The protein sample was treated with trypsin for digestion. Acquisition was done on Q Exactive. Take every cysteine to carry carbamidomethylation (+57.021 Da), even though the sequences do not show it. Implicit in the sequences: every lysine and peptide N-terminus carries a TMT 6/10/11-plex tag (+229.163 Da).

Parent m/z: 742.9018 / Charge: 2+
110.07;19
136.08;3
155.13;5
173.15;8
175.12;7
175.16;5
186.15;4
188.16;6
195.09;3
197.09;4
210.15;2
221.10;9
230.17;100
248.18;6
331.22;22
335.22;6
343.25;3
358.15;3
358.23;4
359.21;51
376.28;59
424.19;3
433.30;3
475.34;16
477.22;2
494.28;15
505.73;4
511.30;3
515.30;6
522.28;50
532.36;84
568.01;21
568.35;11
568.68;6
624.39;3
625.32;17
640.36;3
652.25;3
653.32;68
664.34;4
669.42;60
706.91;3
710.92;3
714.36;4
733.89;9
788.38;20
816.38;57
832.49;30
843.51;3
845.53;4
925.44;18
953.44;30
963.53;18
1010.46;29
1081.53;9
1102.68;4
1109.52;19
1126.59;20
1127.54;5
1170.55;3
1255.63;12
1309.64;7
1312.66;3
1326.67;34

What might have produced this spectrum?
1. EYMYHGVK	firm

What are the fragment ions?
376.28 = y1; 475.34 = y2; 532.36 = y3; 669.42 = y4; 335.22 = y4 2+; 832.49 = y5; 963.53 = y6; 1126.59 = y7; 359.21 = b1; 522.28 = b2; 653.32 = b3; 816.38 = b4; 953.44 = b5; 477.22 = b5 2+; 1010.46 = b6; 505.73 = b6 2+; 1109.52 = b7; 331.22 = a1; 494.28 = a2; 625.32 = a3; 788.38 = a4; 925.44 = a5; 1081.53 = a7; 733.89 = precursor-H2O 2+; 195.09 = internal-HG; 358.15 = internal-YHG; 110.07 = immonium H; 136.08 = immonium Y; 230.17 = tag ion